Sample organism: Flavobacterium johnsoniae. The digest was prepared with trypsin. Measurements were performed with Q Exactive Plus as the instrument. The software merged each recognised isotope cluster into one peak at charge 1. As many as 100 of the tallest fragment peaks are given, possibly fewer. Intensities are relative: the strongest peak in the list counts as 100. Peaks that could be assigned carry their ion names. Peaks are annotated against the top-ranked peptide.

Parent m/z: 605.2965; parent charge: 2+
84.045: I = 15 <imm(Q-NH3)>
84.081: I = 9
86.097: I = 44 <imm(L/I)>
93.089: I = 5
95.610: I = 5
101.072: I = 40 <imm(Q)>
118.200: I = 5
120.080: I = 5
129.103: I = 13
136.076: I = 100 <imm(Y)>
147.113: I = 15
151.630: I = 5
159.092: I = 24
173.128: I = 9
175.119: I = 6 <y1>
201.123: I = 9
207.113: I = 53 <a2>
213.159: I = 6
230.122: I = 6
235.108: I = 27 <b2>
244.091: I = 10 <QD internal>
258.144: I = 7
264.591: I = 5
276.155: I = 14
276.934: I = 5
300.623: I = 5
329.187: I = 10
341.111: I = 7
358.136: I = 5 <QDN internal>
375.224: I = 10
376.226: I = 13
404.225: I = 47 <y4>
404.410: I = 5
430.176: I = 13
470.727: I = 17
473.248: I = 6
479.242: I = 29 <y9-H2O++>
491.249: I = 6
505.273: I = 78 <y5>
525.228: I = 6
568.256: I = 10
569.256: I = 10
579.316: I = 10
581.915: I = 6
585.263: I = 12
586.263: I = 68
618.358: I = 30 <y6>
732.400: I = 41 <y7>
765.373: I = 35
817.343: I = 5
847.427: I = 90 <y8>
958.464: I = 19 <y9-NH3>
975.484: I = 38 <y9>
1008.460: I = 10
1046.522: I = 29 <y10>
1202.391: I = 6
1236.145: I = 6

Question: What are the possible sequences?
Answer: YAQDNLTGTAR, probability 99%

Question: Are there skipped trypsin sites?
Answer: Zero missed sites.

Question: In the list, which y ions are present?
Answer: y1, y4, y5, y6, y7, y8, y9 and y10.